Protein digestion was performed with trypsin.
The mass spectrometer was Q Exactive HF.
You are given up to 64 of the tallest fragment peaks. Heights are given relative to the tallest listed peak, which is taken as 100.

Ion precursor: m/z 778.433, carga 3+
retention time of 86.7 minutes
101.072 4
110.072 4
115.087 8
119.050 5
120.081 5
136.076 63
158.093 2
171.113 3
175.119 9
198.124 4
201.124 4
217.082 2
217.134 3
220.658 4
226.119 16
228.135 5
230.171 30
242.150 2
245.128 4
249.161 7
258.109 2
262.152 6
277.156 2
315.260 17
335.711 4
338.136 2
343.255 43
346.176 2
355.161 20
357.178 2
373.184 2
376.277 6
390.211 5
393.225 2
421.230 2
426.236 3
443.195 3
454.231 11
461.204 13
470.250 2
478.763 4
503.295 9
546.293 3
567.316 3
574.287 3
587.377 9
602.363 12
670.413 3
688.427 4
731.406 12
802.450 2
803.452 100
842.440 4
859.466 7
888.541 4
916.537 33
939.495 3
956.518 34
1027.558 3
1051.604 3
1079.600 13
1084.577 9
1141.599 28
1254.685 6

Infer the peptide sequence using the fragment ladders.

The precursor m/z of 778.433 at charge 3+ translates to a neutral mass of 2332.277 Da.

The y ions, taken from the C-terminus, build up from water plus a proton (19.018):
y1 175.119: +156.101 = R
y2 262.152: +87.033 = S
y3 390.211: +128.059 = Q
y4 503.295: +113.084 = L/I
y5 602.363: +99.068 = V
y6 731.406: +129.043 = E
y7 859.466: +128.060 = Q
y8 956.518: +97.052 = P
y9 1027.558: +71.040 = A
y10 1084.577: +57.019 = G
y11 1141.599: +57.022 = G
y12 1254.685: +113.086 = L/I
Remaining mass between the last y ion and MH+: 1078.60 = an unresolved gap

b series, N-terminal end first, starting from the mass of a proton (1.007):
b1 343.255: +342.248 = L/I with the terminal +229.16
b3 587.377: +244.122 = perhaps F + P, or L/I + M (order unknown)
b4 688.427: +101.050 = T
b5 803.452: +115.025 = D
b6 916.537: +113.085 = L/I
b7 1079.600: +163.063 = Y

Combined: [TMT6plex]-L(244.122 Da)TDLYLGGAPQEVLQSR. These steps give only the mass of each gap. Any L could be I.

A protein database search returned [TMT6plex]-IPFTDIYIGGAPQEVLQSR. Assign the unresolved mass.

244.122 = PF (calculated 244.121)
Peptide mass: 2332.263 Da (calculated).

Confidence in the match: 0.99
Peak annotations:
mz,ion
101.072,Imm-Q
120.081,Imm-F
136.076,Imm-Y
158.093,y1-NH3
171.113,int. IG
175.119,y1
198.124,int. PQ-CO
217.082,int. TD
226.119,int. PQ
228.135,int. IGG
230.171,whole tag
242.150,int. LQ
245.128,y2-NH3
249.161,int. IY-CO
258.109,int. QE
262.152,y2
277.156,int. IY
315.260,a1
343.255,b1
346.176,int. PFT
355.161,int. PQE
357.178,int. QEV
373.184,y3-NH3
390.211,y3
421.230,y7-H2O^2
454.231,int. PQEV
461.204,int. PFTD
470.250,y8-NH3^2
478.763,y8^2
503.295,y4
567.316,int. PQEVL
574.287,int. PFTDI
587.377,b3
602.363,y5
670.413,b4-H2O
688.427,b4
731.406,y6
803.452,b5
842.440,y7-NH3
859.466,y7
888.541,a6
916.537,b6
939.495,y8-NH3
956.518,y8
1027.558,y9
1051.604,a7
1079.600,b7
1084.577,y10
1141.599,y11
1254.685,y12